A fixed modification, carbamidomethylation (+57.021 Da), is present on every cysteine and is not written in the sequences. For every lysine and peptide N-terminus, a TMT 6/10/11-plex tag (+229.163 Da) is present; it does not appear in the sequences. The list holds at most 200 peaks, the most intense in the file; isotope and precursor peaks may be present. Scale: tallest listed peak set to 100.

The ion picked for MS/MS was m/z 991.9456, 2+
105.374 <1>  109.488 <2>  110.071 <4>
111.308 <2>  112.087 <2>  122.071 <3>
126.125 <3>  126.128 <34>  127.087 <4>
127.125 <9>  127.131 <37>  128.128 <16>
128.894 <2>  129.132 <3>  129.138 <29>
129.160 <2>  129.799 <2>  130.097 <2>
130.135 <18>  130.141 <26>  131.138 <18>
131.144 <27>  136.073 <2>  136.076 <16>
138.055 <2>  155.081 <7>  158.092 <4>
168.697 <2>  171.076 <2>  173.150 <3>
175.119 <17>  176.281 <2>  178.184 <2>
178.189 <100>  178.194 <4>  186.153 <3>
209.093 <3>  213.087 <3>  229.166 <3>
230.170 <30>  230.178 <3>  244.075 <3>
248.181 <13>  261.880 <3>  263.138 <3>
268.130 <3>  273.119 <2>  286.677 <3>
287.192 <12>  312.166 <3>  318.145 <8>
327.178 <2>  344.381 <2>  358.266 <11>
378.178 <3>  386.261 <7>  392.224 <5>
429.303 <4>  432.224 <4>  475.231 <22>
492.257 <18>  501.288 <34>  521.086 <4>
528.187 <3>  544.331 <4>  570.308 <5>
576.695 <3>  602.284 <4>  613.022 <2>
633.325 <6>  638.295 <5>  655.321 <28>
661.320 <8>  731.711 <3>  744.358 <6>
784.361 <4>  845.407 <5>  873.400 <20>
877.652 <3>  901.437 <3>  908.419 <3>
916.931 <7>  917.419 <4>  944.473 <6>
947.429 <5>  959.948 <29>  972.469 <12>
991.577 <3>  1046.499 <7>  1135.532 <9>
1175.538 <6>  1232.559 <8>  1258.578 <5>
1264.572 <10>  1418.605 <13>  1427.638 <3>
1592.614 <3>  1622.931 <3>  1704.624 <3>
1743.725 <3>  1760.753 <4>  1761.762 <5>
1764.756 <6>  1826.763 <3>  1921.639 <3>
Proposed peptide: GVDCM(+15.99)EVYEYPGYR
How sure: 0.99
Formula: C84[13C]4H128N19[15N]O28S2
Calculated monoisotopic mass: 1981.8753 Da
Error: +0.7 ppm
Measured neutral mass: 1981.877 Da
Residues the ladder does not order: P11-Y13
Peak annotations:
immonium R-NH3 112.087
reporter ion 126.125
reporter ion 126.128
reporter ion 127.125
reporter ion 127.131
reporter ion 128.128
reporter ion 129.132
reporter ion 129.138
reporter ion 130.135
reporter ion 130.141
reporter ion 131.138
reporter ion 131.144
immonium Y 136.076
y_1-NH3 158.092
y_1 175.119
intact tag 230.170
b_1 287.192
int(YPG) 318.145
a_2 358.266
y_3-NH3 378.178
b_2 386.261
y_4-NH3 475.231
y_4 492.257
b_3 501.288
a_4 633.325
y_5-NH3 638.295
y_5 655.321
b_4 661.320
b_5-CH4SO 744.358
y_6 784.361
b_6-CH4SO 873.400
y_7 947.429
p-CH4SO++ 959.948
b_7-CH4SO 972.469
y_8 1046.499
b_8-CH4SO 1135.532
y_9 1175.538
y_10-CH4SO 1258.578
b_9-CH4SO 1264.572
y_11-CH4SO 1418.605
b_10-CH4SO 1427.638

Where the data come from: Sample origin: Homo sapiens. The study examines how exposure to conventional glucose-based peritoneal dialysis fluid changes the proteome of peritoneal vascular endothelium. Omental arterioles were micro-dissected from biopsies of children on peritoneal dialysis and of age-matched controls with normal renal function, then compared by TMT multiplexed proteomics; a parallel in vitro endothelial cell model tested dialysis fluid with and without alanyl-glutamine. Micro-dissected arteriolar rings lysed in urea/thiourea/CHAPS buffer, FASP tryptic digestion, TMT 10-plex labelling, pooled, high-pH reverse-phase offline fractionation, low-pH nano-LC-MS/MS with data-dependent top-15 HCD on Orbitrap. The protease used was trypsin. Instrument and fragmentation method: Q Exactive, HCD.